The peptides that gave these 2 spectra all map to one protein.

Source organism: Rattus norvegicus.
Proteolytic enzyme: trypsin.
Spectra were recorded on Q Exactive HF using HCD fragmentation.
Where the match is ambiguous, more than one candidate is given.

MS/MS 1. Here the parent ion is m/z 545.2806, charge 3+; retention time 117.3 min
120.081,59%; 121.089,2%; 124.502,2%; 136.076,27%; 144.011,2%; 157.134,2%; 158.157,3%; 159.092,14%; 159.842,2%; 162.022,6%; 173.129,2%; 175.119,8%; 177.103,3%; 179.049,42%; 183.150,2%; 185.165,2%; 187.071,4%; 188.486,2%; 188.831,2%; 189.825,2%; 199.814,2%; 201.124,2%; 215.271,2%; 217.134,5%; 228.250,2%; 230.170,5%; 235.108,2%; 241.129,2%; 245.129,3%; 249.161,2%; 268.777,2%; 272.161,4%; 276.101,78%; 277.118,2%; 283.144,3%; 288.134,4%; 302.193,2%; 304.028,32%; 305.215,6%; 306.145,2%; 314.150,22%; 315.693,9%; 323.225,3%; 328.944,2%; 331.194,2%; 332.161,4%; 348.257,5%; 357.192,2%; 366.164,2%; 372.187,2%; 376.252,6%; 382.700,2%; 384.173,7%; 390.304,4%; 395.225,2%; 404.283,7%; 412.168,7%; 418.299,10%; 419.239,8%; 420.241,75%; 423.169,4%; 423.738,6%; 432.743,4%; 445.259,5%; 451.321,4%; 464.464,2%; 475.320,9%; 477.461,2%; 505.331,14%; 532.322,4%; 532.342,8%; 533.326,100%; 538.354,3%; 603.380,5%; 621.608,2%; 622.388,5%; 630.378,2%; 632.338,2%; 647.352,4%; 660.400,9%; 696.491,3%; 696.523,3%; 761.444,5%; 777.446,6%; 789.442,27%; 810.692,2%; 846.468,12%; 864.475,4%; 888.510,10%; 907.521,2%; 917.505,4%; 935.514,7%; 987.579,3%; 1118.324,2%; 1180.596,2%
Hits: {"[TMTpro]-DIPFSAIYFPC[Carbamidomethyl]": 0.99}
Fragment ions:
m/z 179.049: y(1)
m/z 276.101: y(2)
m/z 423.169: y(3)
m/z 420.241: b(1)
m/z 533.326: b(2)
m/z 630.378: b(3)
m/z 777.446: b(4)
m/z 864.475: b(5)
m/z 935.514: b(6)
m/z 846.468: b(5)-H2O
m/z 917.505: b(6)-H2O
m/z 505.331: a(2)
m/z 907.521: a(6)
m/z 217.134: int. PF-CO
m/z 235.108: int. FS
m/z 245.129: int. PF
m/z 272.161: int. SAI
m/z 288.134: int. FSA-H2O
m/z 306.145: int. FSA
m/z 314.150: int. PFS-H2O
m/z 332.161: int. PFS
m/z 120.081: imm. F
m/z 136.076: imm. Y
m/z 305.215: intact tag

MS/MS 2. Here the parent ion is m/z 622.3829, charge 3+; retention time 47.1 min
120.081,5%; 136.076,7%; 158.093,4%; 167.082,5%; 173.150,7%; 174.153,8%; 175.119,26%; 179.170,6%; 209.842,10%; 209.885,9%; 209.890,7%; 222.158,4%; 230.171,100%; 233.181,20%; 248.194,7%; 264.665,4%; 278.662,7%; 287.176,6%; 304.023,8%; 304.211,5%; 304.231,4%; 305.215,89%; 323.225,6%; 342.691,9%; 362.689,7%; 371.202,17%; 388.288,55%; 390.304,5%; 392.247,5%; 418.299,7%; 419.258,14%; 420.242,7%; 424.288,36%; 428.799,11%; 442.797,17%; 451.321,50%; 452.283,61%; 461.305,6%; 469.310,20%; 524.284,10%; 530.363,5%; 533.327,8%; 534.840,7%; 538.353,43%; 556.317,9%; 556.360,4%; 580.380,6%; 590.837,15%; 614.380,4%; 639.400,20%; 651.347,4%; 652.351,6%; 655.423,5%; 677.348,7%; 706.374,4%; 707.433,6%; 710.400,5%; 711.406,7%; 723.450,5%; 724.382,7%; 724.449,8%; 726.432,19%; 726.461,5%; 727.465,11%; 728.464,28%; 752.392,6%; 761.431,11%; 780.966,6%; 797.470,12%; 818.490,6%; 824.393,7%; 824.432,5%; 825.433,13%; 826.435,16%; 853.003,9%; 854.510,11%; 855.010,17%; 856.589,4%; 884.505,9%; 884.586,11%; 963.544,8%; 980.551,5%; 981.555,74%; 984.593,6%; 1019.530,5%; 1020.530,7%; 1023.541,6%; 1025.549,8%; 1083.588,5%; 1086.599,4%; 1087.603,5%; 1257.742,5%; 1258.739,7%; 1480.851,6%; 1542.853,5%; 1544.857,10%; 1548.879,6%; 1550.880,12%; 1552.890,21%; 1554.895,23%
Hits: {"[TMTpro]-FK[TMTpro]PSASTSK[TMTpro]": 0.99}
Fragment ions:
m/z 451.321: y(1)
m/z 538.353: y(2)
m/z 639.400: y(3)
m/z 726.432: y(4)
m/z 797.470: y(5)
m/z 884.505: y(6)
m/z 981.555: y(7)
m/z 707.433: y(8)++
m/z 452.283: b(1)
m/z 884.586: b(2)
m/z 442.797: b(2)++
m/z 534.840: b(4)++
m/z 963.544: y(7)-H2O
m/z 424.288: a(1)
m/z 856.589: a(2)
m/z 120.081: imm. F
m/z 305.215: intact tag

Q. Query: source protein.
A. Electrogenic aspartate/glutamate antiporter SLC25A13, mitochondrial (Slc25a13, F1LZW6).

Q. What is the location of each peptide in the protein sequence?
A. DIPFSAIYFPC (494-504), FKPSASTSK (662-670).

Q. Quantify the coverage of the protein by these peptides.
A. They cover 3% of the protein, 20 of its 676 residues.